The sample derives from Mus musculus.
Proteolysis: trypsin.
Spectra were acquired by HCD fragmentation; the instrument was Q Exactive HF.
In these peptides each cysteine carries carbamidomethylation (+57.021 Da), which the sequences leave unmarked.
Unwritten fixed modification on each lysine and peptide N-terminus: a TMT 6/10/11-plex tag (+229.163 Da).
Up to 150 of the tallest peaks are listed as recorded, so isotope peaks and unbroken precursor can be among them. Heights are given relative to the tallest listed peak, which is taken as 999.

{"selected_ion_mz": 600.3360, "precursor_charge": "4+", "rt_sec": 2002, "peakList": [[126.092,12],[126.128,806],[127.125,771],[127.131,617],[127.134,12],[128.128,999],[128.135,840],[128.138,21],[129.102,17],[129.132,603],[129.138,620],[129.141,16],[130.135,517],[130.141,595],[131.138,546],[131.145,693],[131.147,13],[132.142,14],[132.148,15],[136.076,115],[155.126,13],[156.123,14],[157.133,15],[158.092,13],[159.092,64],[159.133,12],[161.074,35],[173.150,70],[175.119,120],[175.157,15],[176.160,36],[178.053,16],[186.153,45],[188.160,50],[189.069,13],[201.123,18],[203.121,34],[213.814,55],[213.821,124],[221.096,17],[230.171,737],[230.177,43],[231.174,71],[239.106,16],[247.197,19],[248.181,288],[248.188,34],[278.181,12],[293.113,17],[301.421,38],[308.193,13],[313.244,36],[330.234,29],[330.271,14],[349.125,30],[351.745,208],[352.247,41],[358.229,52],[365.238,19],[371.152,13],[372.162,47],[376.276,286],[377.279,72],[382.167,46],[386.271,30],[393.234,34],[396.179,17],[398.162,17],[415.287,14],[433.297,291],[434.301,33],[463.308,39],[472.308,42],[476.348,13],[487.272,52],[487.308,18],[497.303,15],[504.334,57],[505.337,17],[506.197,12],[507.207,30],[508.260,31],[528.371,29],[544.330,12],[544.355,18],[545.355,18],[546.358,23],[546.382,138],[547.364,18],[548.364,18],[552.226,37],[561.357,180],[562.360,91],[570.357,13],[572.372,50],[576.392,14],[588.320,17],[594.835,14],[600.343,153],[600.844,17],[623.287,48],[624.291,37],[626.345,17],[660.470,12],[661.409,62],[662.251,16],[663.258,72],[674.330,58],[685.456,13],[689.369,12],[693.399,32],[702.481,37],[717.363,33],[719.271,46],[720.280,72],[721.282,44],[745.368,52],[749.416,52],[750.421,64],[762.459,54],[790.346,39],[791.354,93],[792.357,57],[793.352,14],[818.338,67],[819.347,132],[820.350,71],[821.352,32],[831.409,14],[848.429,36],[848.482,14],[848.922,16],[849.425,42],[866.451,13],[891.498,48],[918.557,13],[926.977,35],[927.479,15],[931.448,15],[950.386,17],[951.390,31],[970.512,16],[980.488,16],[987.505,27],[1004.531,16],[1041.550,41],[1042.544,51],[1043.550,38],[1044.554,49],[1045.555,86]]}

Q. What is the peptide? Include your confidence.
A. RQETENKYETDLGK (confidence 0.99)

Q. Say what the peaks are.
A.
* 126.128 = reporter
* 127.125 = reporter
* 127.131 = reporter
* 127.134 = reporter
* 128.128 = reporter
* 128.135 = reporter
* 128.138 = reporter
* 129.132 = reporter
* 129.138 = reporter
* 129.141 = reporter
* 130.135 = reporter
* 130.141 = reporter
* 131.138 = reporter
* 131.145 = reporter
* 131.147 = reporter
* 132.142 = reporter isotope
* 132.148 = reporter isotope
* 136.076 = immonium Y
* 230.171 = intact tag
* 231.174 = intact tag isotope
* 376.276 = y_1
* 377.279 = y_1 isotope
* 386.271 = b_1
* 415.287 = y_2-18
* 433.297 = y_2
* 434.301 = y_2 isotope
* 497.303 = b_2-17
* 528.371 = y_3-18
* 546.382 = y_3
* 626.345 = b_3-17
* 661.409 = y_4
* 762.459 = y_5
* 891.498 = y_6
* 926.977 = b_11^2+
* 927.479 = b_11^2+ isotope
* 987.505 = b_6
Probable co-eluting peptide: ASNGDAWVEAHGK (3+), giving y_3 570.357, b_5 674.330, b_6 745.368, b_7 931.448